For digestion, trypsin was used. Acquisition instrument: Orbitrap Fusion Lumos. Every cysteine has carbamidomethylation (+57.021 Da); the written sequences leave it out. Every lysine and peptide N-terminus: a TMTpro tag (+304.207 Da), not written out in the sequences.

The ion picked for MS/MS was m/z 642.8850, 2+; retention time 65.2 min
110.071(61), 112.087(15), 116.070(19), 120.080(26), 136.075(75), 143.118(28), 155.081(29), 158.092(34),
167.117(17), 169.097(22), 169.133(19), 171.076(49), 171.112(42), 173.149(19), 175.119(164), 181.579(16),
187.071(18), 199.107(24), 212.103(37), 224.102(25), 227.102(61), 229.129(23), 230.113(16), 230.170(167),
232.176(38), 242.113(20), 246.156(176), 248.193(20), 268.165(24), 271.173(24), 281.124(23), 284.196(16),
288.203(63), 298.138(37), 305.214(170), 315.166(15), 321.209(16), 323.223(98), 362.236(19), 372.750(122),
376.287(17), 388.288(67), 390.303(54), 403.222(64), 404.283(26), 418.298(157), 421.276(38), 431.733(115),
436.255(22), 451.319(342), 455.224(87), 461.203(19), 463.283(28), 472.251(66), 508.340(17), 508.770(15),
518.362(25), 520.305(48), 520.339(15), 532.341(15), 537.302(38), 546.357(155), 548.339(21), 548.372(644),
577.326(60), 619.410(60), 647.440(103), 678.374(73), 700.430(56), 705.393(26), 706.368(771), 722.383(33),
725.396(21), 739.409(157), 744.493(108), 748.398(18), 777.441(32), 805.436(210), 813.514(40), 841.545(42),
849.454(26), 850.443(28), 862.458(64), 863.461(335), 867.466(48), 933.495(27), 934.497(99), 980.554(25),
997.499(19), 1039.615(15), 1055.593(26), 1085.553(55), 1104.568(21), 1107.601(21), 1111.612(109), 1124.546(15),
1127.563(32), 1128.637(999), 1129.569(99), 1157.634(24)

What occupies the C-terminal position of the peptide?
R (arginine).

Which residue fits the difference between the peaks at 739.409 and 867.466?
Delta = 128.057; match: glutamine (Q) (residue mass 128.059).

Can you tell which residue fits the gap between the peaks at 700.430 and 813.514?
The spacing of 113.084 matches leucine or isoleucine (L/I), whose residue mass is 113.084.

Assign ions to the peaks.
112.087  Imm-R-NH3
158.092  y1-NH3
175.119  y1
229.129  y2-NH3
246.156  y2
305.214  intact tag
390.303  a1
418.298  b1
455.224  y4-NH3
472.251  y4
518.362  a2
546.357  b2
700.430  b4
722.383  y7-NH3
739.409  y7
813.514  b5
849.454  y8-H2O
850.443  y8-NH3
867.466  y8
1039.615  b7

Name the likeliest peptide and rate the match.
LQPGLPEAR (very strong, 99%)

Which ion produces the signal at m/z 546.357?
At m/z 546.357: b2, corresponding to the first 2 residues (LQ), charge 1+.

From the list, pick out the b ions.
b1, b2, b4, b5 and b7.

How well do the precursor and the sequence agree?
The theoretical value, m/z 642.8834, yields a relative error of +2.5 ppm.

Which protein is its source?
F-actin-uncapping protein LRRC16A (Carmil1, Q6EDY6), residues 1216 to 1224.